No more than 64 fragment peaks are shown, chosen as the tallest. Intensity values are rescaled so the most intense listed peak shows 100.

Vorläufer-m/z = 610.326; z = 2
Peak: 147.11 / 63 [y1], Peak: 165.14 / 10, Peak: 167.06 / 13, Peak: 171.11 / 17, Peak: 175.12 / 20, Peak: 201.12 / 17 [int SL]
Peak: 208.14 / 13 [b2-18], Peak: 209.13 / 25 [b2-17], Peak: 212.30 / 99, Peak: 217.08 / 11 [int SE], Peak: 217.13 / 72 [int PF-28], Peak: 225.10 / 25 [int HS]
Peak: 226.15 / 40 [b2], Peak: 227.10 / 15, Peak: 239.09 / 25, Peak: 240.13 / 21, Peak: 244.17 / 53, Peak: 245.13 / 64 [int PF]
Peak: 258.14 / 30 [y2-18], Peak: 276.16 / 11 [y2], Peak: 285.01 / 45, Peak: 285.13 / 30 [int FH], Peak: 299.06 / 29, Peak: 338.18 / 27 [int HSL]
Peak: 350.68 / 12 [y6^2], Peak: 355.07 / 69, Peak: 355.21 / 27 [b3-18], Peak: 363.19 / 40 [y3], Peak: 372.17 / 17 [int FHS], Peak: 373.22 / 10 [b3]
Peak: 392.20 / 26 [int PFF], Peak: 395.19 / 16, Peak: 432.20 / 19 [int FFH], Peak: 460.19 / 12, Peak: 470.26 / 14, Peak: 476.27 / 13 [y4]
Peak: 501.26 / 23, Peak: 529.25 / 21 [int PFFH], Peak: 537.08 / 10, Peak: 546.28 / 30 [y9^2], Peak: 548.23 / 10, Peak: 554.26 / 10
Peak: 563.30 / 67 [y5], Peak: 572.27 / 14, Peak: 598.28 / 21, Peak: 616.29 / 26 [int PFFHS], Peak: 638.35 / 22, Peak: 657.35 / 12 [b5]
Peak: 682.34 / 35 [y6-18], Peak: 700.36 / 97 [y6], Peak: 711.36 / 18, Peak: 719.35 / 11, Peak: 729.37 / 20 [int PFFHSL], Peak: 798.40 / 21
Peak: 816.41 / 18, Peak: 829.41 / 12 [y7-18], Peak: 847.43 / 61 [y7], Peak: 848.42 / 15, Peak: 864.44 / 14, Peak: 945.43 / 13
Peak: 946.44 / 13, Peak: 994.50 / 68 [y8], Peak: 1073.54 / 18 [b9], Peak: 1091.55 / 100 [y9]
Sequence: KPFFHSLSEK
ID confidence: 99%
Alternative assignments: nothing close
Molecular formula: C58H86N14O15
Calculated mass: 1218.6397 Da
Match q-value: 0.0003
From protein: Thioredoxin (TXN, P10599)
Position in protein: 39-48
Termini: one end was not made by the enzyme
Order taken from the database: none

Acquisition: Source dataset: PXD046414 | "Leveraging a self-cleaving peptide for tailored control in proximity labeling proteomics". The sample was obtained from Homo sapiens. The sample: material: cells; extract: streptavidin pull-down of biotinylated proteins. Enzyme used for proteolysis: trypsin. The mass spectrometer used for acquisition was Q Exactive HF. Processing: isotope clusters collapsed and converted to charge 1; other peaks left as measured.